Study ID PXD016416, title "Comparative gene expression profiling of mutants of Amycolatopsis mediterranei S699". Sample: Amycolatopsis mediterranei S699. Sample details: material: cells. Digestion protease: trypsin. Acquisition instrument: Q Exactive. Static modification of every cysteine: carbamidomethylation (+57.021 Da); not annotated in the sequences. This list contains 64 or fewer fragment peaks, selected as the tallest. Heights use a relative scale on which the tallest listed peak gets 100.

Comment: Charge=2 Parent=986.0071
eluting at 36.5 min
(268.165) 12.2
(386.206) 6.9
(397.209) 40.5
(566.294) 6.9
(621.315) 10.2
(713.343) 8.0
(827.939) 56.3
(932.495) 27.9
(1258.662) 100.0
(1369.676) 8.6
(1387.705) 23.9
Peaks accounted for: 268.165 is int(PGI); 397.209 is int(PGIE); 566.294 is b7-18; 621.315 is y7; 713.343 is b8; 827.939 is y18^2+; 932.495 is y10; 1258.662 is y14; 1369.676 is y15-18; 1387.705 is y15
Best candidate: SAASPGIEPAGTPTITGTASGK
Est. probability: 60%
Could also be: none
Precursor neutral mass: 1970.000 Da